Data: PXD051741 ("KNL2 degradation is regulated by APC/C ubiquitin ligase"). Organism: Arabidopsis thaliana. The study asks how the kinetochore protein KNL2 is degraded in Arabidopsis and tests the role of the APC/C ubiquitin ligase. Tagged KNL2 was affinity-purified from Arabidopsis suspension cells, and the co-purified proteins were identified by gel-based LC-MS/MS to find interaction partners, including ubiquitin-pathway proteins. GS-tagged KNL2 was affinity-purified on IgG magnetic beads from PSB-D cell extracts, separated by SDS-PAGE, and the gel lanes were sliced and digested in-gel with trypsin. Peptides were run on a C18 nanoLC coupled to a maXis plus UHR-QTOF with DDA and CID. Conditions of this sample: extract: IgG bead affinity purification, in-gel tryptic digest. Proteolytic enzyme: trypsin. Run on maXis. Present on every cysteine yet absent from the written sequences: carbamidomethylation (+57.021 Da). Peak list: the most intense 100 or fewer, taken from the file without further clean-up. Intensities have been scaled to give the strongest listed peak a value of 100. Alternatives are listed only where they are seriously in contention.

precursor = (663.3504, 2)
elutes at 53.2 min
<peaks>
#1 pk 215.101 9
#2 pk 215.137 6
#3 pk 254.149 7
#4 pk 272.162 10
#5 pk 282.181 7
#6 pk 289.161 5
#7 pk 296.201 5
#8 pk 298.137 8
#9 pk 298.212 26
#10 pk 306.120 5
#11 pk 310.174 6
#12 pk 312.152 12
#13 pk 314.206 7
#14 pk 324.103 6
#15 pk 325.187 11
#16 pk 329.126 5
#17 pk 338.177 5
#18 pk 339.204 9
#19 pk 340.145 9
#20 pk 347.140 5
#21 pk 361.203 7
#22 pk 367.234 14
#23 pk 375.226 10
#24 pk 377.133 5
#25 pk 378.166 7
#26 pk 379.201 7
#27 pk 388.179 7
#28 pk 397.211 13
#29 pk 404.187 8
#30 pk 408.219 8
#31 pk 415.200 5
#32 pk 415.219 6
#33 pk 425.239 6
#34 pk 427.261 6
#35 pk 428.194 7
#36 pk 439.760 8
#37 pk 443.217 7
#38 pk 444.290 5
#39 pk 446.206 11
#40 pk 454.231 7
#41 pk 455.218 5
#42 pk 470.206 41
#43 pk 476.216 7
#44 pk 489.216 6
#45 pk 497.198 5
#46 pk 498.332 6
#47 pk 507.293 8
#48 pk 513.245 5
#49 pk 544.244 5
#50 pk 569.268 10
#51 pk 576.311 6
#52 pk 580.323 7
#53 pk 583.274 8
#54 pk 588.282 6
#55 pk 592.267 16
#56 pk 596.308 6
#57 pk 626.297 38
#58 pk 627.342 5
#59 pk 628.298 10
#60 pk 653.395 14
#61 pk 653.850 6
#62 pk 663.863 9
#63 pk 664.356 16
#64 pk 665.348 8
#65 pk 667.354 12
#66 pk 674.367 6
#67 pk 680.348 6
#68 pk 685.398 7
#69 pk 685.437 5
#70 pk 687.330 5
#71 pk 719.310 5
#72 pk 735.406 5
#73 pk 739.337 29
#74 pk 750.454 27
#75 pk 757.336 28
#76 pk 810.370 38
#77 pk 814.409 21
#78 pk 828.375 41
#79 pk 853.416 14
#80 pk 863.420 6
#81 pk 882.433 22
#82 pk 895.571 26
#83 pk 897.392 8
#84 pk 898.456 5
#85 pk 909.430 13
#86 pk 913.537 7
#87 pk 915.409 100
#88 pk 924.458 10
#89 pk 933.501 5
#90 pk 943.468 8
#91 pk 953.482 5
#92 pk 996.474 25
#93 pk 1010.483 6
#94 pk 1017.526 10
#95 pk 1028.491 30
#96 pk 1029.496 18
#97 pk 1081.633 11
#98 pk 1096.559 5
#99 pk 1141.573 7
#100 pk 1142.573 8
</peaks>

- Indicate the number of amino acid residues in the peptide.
  A total of 12 residues.

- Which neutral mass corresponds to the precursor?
  From (m/z − 1.00728) × 2 we get 1324.686 Da.

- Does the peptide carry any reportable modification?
  Nope.

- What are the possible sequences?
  {"LALLSAMGVCYK": "99%"}

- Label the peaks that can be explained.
  254.149: int(LSA-H2O)
272.162: int(LSA)
298.212: b3
310.174: y2
314.206: int(LLS)
347.140: int(SAMG)
470.206: y3
498.332: b5
569.268: y4
626.297: y5
757.336: y6
828.375: y7
897.392: y8-H2O
915.409: y8
1010.483: y9-H2O
1028.491: y9
1029.496: y9 isotope
1141.573: y10
1142.573: y10 isotope

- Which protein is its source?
  Coatomer subunit alpha-1 (At1g62020, Q94A40), residues 1095 to 1106 (other genes whose proteins hold it: 3).

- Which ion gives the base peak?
  Ion y8 is the peak at m/z 915.409: the last 8 residues (SAMGVCYK), charge 1+.